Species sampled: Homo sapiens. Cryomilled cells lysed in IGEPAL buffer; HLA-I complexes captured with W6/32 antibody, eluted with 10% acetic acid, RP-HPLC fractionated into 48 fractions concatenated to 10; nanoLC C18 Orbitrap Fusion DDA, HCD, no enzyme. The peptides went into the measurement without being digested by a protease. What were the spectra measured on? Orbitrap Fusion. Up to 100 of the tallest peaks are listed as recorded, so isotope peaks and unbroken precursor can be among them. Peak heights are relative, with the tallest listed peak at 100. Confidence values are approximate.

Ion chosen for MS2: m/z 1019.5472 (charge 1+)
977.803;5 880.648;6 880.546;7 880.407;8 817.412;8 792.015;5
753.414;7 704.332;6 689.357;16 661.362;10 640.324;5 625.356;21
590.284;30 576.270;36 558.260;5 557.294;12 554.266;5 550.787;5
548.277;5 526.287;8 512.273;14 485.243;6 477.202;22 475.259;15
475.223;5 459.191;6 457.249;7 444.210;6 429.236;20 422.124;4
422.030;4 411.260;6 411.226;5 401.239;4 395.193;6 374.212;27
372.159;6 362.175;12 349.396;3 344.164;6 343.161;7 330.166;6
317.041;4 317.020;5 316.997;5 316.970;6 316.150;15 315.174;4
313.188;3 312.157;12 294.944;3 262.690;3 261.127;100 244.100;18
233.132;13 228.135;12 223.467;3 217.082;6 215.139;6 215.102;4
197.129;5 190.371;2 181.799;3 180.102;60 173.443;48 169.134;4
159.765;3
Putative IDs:
#1 M(+15.99)ITDVQLAI | high, 99%
Elemental formula: C44H78N10O15S
Monoisotopic mass: 1018.5369 Da
Intensity explained: 41%
Cleavages seen: 6 of 8
Protein match: Dolichyl-diphosphooligosaccharide--protein glycosyltransferase subunit 4 (OST4, P0C6T2)
Location: 1-9
Order not fixed by the main ion series: M1-I2, A8-I9
Peak labels: 197.129 = b2-CH4SO | 233.132 = a2 | 261.127 = b2 | 312.157 = int ITD-H2O | 313.188 = int QLA | 316.150 = int TDV | 330.166 = int ITD | 343.161 = int DVQ | 362.175 = b3 | 429.236 = int ITDV | 444.210 = int TDVQ | 459.191 = b4-H2O | 477.202 = b4 | 512.273 = b5-CH4SO | 548.277 = a5 | 558.260 = b5-H2O | 576.270 = b5 | 704.332 = b6 | 753.414 = b7-CH4SO | 817.412 = b7